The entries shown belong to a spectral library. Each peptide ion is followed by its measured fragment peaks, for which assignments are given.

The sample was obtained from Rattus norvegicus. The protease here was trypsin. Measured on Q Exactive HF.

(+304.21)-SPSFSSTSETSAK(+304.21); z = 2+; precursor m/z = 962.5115
138.055 79
144.066 11
168.066 24
186.076 19
204.087 67
230.170 68
232.177 15
233.180 39
305.215 72 [tag ion]
323.225 15
364.252 58 [a1]
388.288 17
392.247 292 [b1]
451.320 131 [y1]
522.357 71 [y2]
576.332 51 [b3]
609.389 88 [y3]
695.406 32 [a4]
705.390 12 [b4-H2O]
710.437 102 [y4]
723.400 61 [b4]
810.433 46 [b5]
839.479 47 [y5]
879.453 11 [b6-H2O]
897.466 30 [b6]
926.512 88 [y6]
940.999 15
980.500 15 [b7-H2O]
998.511 31 [b7]
1027.559 55 [y7]
1085.546 26 [b8]
1114.591 66 [y8]
1183.609 12 [y9-H2O]
1196.576 15 [b9-H2O]
1201.624 90 [y9]
1214.587 70 [b9]
1297.624 12 [b10-H2O]
1315.634 47 [b10]
1348.695 33 [y10]
1372.644 41
1375.667 11
1376.654 44
1384.658 20 [b11-H2O]
1402.668 38 [b11]
1435.722 20 [y11]
1455.693 22 [b12-H2O]
1473.702 37 [b12]
1491.716 13
1514.766 29 [y12-H2O]
1532.778 244 [y12]
1539.730 14
1587.786 14
1619.811 41
1692.840 14
1694.855 43
1719.857 16
1732.868 19
1745.869 32
1750.887 75
1763.881 280
1767.895 480
1790.867 15
1906.006 92
1924.017 999 [parent]
Match confidence: secure

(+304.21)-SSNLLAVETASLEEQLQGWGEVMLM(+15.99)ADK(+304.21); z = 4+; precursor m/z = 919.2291
120.081 413
136.076 63
138.055 69
159.092 77 [imm(W)]
175.119 181
262.126 66
276.065 72
348.257 73
369.225 999
391.092 124
451.320 384 [y1]
506.119 94
509.305 150
522.221 65
566.348 213 [y2]
580.342 431
593.322 116 [b3]
636.861 88
637.388 249 [y3]
653.380 74
674.421 66
706.407 432 [b4]
720.424 158 [y4-CH4SO]
727.412 364
767.467 67
784.420 257 [y4]
819.491 540 [b5]
831.404 80
833.507 109 [y5-CH4SO]
842.438 395
845.434 63
846.469 88
890.528 924 [b6]
897.505 161 [y5]
898.444 82
902.405 181
916.470 72
962.445 104
964.547 93 [y6-CH4SO]
989.597 470 [b7]
1028.547 179 [y6]
1068.553 193
1117.497 88
1118.637 213 [b8]
1132.550 251
1167.623 65
1201.677 94 [b9-H2O]
1219.688 130 [b9]
1232.521 380
1249.681 69 [y9-CH4SO]
1313.682 146 [y9]
1331.591 143
1359.747 74 [b11-H2O]
1445.632 86
1472.823 66 [b12-H2O]
1592.701 162
1876.016 174
1933.040 211
2046.124 68
2143.177 812
2595.297 99
2599.320 133
2756.431 169
2795.483 68
Match confidence: secure

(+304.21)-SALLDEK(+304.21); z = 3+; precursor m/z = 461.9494
110.071 34
169.133 22
181.061 26
183.113 15
185.056 18
194.648 24
199.071 14
199.180 16
201.123 29 [internal-LD-CO]
217.082 85 [internal-DE-CO]
226.164 26 [y1 2+]
229.118 73 [internal-LD]
230.170 50
233.180 20
245.077 51 [internal-DE]
288.203 37
305.214 91 [tag ion]
364.251 11 [a1]
374.236 19
388.288 40
392.247 162 [b1]
435.289 95 [a2]
439.157 10
445.273 65 [b2-H2O]
450.317 22
451.320 487 [y1]
548.373 181 [a3]
562.352 155 [y2-H2O]
575.363 34
576.368 999 [b3]
580.362 229 [y2]
589.294 21
600.331 17
659.369 11
661.457 16 [a4]
677.379 67 [y3-H2O]
689.452 86 [b4]
694.387 12
695.390 371 [y3]
726.353 38
790.462 14 [y4-H2O]
804.478 99 [b5]
808.473 33 [y4]
Match confidence: probable

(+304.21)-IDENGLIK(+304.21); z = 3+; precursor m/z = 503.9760
110.071 30
120.081 60
136.076 14
143.118 27
144.077 17 [internal-NG-CO]
172.072 18 [internal-NG]
175.119 15
195.655 32
199.181 25
207.643 20
221.640 31
226.082 32 [internal-EN-H2O]
230.170 57
232.177 14
233.180 32
240.134 19
244.093 14 [internal-EN]
245.077 27 [internal-DE]
305.215 94 [tag ion]
323.225 54
341.109 13 [internal-DEN-H2O]
351.166 13
359.120 15 [internal-DEN]
388.288 27
390.304 62 [a1]
408.214 12
418.299 214 [b1]
435.325 13
440.283 32
442.273 11
450.317 45
451.320 912 [y1]
461.305 16
466.193 11
489.336 22
496.273 16
499.295 64
532.323 13
533.326 306 [b2]
563.402 27
564.404 714 [y2]
565.331 13
618.368 49
634.373 51 [a3]
646.363 33
661.364 16
662.368 379 [b3]
677.488 29 [y3]
679.395 30
724.395 27
731.390 13
734.509 23 [y4]
748.416 27 [a4]
776.411 187 [b4]
789.444 17
805.438 59 [a5]
815.420 93 [b5-H2O]
832.430 41
833.432 999 [b5]
901.495 78
918.522 92 [a6]
929.490 52 [b6-NH3]
946.517 132 [b6]
1210.686 12
Match confidence: secure